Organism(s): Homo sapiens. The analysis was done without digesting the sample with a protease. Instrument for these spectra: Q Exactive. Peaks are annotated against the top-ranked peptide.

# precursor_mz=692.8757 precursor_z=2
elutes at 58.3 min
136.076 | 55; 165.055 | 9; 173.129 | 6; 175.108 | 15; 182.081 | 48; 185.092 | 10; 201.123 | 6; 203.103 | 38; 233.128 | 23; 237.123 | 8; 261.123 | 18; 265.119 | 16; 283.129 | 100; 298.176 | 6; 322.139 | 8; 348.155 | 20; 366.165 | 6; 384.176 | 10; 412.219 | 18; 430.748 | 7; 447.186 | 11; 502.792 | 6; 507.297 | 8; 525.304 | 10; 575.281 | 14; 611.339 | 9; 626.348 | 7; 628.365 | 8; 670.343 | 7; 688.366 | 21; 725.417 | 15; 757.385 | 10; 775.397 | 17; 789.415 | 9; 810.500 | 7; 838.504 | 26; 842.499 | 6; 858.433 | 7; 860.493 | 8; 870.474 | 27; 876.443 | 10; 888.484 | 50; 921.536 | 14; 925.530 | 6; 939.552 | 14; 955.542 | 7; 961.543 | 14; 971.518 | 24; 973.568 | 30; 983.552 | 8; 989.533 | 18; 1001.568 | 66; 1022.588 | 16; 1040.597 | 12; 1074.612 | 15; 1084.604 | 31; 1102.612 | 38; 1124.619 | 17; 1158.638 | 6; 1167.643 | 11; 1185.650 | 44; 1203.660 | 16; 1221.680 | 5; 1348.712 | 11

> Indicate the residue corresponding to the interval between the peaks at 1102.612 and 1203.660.
For a gap of 101.048, the match is threonine (T), with residue mass 101.048.

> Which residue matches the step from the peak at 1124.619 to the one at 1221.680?
The step is 97.061; proline (P) has residue mass 97.053 and matches it.

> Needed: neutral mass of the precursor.
M = (m/z − 1.00728) × 2 = 1383.737 Da.

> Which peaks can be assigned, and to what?
182.08 (y1), 283.13 (y2), 384.18 (y3), 1124.62 (y10), 1221.68 (y11), 611.34 (y11^2), 261.12 (b2), 447.19 (b4), 575.28 (b5), 688.37 (b6), 775.40 (b7), 888.48 (b8), 1001.57 (b9), 1102.61 (b10), 1203.66 (b11), 265.12 (y2-H2O), 366.17 (y3-H2O), 921.54 (y8-NH3), 757.39 (b7-H2O), 870.47 (b8-H2O), 983.55 (b9-H2O), 1084.60 (b10-H2O), 1185.65 (b11-H2O), 233.13 (a2), 860.49 (a8), 973.57 (a9), 1074.61 (a10), 173.13 (int(IS-CO)), 175.11 (int(TT-CO)), 185.09 (int(TT-H2O)), 201.12 (int(IS)), 203.10 (int(TT)), 412.22 (int(PADK)), 525.30 (int(PADKI)), 136.08 (Y immonium)

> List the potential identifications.
YPADKISILTTY (0.99)

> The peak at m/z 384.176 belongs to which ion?
The ion y3 accounts for m/z 384.176: the last 3 residues (TTY), charge 1+.

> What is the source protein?
RNA helicase aquarius (AQR, O60306), residues 1219 to 1230.